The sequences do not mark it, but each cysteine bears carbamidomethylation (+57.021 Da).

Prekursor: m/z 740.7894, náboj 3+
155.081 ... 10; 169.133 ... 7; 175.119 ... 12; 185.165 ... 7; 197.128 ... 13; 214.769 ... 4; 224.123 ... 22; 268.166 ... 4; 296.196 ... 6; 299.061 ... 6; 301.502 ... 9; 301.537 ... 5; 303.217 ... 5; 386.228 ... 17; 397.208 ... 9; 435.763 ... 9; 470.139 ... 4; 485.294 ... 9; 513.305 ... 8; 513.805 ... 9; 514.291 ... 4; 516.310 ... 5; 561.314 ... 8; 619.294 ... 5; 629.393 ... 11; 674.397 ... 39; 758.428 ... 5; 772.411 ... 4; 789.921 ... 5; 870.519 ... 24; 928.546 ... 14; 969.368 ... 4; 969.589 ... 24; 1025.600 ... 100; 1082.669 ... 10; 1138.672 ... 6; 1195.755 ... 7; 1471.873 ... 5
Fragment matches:
- 175.12: y1
- 516.31: y4
- 629.39: y5
- 928.55: y8
- 1025.60: y9
- 513.31: y9++
- 1138.67: y10
- 561.31: b6
- 674.40: b7
- 386.23: b8++
- 870.52: b9
- 435.76: b9++
- 969.59: b10
- 485.29: b10++
- 1082.67: b11
- 1195.76: b12
- 155.08: internal GP
- 169.13: internal PV-CO
- 197.13: internal PV
- 268.17: internal PGL
- 296.20: internal PVV
- 397.21: internal PGLE
- 513.81: y9++ M+1
Interpretation: HVGPGLLPVVLLPGLEIVLER
Reliability: 0.99
Mass error: +2.6 ppm; Share of listed intensity explained: 79%; Bond coverage: 11 of 20; Protein's organism: Streptomyces peucetius; Observed mass: 2219.346 Da

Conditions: The origin of the sample is Streptomyces peucetius subsp. caesius. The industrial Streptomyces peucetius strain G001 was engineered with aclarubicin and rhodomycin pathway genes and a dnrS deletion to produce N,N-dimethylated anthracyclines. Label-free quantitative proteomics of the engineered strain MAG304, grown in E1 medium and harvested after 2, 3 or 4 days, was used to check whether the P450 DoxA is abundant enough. Protease: trypsin. Instrument: Q Exactive HF (fragmentation by HCD).